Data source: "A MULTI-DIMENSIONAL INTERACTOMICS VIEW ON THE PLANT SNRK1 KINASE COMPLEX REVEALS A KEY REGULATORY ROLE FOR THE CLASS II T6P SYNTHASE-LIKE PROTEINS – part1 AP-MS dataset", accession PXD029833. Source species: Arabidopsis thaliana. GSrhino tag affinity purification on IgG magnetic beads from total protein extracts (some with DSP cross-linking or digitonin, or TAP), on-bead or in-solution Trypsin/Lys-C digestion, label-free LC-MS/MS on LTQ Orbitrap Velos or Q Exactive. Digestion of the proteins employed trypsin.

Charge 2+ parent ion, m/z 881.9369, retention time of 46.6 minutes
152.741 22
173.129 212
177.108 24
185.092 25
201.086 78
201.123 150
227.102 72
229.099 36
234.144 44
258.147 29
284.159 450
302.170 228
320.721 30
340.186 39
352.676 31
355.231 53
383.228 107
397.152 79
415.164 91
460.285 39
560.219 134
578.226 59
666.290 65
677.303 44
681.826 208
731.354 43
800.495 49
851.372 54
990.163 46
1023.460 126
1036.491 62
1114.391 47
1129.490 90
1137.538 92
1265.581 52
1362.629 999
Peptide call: SLTVPELTQQMWDSK 99%
Modifications: none
Chemical formula: C77H123N19O26S
Calculated mass: 1761.8607 Da
Mass error: -0.8 ppm
Intensity explained: 70%
Backbone bonds with an ion: 7 of 14
Measured neutral mass: 1761.859 Da
Peak labels: 234.144 y2 | 666.290 y5 | 1023.460 y8 | 1265.581 y10 | 1362.629 y11 | 681.826 y11²⁺ | 731.354 y12²⁺ | 201.123 b2 | 302.170 b3 | 284.159 b3-H2O | 383.228 b4-H2O | 173.129 a2 | 227.102 int(PE) | 340.186 int(PEL)